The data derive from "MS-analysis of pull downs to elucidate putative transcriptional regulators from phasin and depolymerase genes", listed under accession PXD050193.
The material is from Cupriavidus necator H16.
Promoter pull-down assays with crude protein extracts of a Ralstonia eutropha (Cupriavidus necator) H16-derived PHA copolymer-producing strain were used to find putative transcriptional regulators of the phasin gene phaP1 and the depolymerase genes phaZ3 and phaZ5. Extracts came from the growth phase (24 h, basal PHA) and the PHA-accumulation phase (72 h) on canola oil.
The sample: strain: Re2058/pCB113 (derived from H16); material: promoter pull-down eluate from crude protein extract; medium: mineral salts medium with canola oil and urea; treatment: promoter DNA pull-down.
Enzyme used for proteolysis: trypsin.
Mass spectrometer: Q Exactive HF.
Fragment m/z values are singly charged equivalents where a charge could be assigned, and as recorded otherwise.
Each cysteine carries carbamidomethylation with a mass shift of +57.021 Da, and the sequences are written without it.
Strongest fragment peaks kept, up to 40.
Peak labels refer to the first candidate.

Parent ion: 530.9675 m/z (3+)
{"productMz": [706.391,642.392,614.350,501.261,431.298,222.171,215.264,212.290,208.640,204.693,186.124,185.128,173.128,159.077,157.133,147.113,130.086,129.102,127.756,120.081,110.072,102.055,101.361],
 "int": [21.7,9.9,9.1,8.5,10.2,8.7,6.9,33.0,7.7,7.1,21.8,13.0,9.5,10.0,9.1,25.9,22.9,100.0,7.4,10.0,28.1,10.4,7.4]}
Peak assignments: 147.113 is y1 +K, 431.298 is y4 +VGK, 706.391 is y6 +M(+15.99)Q, 159.077 is b2 +TG, 614.350 is b6, 129.102 is y1-H2O, 130.086 is y1-NH3, 642.392 is y6-CH4SO
Sequence: TGKDVLATVM(+15.99)QVGKK, 90%
Formula: C68H123N19O22S
Monoisotopic mass: 1589.8811 Da
Share of listed intensity explained: 53%
Cleavages seen: 5 of 14
From protein: 3-hydroxyacyl-CoA dehydrogenase (H16_A1526, Q0KBG3)
Taxon: Cupriavidus necator
Measured neutral mass: 1589.881 Da
Order not fixed by the main ion series: T1-G2, K3-L6, A7-V9, M10-Q11, V12-K14